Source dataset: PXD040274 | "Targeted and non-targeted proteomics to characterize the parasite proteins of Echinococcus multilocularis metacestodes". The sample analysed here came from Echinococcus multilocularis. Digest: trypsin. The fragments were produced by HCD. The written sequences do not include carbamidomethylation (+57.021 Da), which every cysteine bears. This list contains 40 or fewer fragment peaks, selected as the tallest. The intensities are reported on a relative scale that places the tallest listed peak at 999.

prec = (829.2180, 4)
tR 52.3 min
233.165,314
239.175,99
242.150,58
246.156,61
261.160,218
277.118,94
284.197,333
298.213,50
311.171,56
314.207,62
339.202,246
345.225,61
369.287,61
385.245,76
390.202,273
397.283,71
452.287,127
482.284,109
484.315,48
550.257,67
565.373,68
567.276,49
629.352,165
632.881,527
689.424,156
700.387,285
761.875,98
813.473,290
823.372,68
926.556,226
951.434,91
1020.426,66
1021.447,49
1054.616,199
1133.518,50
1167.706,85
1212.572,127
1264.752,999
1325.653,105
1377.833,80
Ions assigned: 233.165 (a2) | 242.150 (int LQ) | 246.156 (y2) | 261.160 (b2) | 277.118 (int FE) | 284.197 (int LAV) | 298.213 (int ILA) | 314.207 (int SIL) | 339.202 (int PLQ) | 345.225 (y3) | 385.245 (int SILA) | 390.202 (b3) | 397.283 (int ILAV) | 452.287 (int IPLQ) | 482.284 (y4) | 565.373 (int PLQLL) | 629.352 (y5) | 632.881 (y11^2) | 689.424 (y12^2) | 700.387 (y6) | 761.875 (b13-H2O^2) | 813.473 (y7) | 926.556 (y8) | 1054.616 (y9) | 1167.706 (y10) | 1212.572 (b10) | 1264.752 (y11) | 1325.653 (b11) | 1377.833 (y12)
Suggested sequence: IFEIPHTVDCLQSILAVIPLQLLAFHVAR
Certainty: very high
Alternative assignments: none in contention
PTMs: only the fixed ones
Precursor mass error: +0.3 ppm
Matched intensity: 89%
Bonds covered: 15 of 28
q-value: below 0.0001
Source protein: glutamine--fructose-6-phosphate transaminase (isomerizing) (EmuJ_000097800, A0A087VYF2)
Location: 660-688
Order not fixed by the main ion series: I1-F2, I4-C10, Q12-V17, A28-R29